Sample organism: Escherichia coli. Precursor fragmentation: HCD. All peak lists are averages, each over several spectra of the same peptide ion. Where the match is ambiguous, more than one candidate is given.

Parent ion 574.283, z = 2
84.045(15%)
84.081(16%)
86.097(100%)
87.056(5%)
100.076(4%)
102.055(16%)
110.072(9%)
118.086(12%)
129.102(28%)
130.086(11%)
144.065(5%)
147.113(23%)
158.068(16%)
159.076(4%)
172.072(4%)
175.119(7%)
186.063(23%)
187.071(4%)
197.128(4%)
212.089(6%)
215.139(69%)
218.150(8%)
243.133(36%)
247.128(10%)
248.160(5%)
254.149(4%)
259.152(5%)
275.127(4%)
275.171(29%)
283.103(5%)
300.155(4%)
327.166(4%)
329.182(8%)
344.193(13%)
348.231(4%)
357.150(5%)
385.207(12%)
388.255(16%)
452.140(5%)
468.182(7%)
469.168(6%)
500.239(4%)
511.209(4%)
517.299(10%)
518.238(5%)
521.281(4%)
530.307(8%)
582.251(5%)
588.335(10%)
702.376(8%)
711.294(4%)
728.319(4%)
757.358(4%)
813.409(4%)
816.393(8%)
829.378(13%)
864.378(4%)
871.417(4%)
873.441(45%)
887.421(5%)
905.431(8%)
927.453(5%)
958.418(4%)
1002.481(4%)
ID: L[Dioxidation]EGNNAELGAK
P(correct): 99%
Other possibilities: -
Calculated monoisotopic mass: 1146.5517 Da
Explained intensity: 67%
Backbone bonds with an ion: 9 of 10
From protein: Succinate--CoA ligase [ADP-forming] subunit beta (sucC, P0A836)
Protein positions: 349-359
Organism: Escherichia coli
Order taken from the database: G3-N4
Peaks accounted for: 84.045 is immonium E-H2O, 84.081 is immonium K-NH3, 86.097 is immonium L/I, 87.056 is immonium N, 102.055 is immonium E, 118.086 is a1, 129.102 is y1-H2O, 130.086 is y1-NH3, 147.113 is y1, 159.076 is int EG-CO, 172.072 is int GN, 187.071 is int EG, 215.139 is int EL-CO, 218.150 is y2, 243.133 is int EL, 247.128 is a2, 259.152 is y5²⁺, 275.171 is y3, 300.155 is int ELG, 357.150 is int GNNA, 388.255 is y4, 517.299 is y5, 588.335 is y6, 702.376 is y7, 873.441 is y9, 1002.481 is y10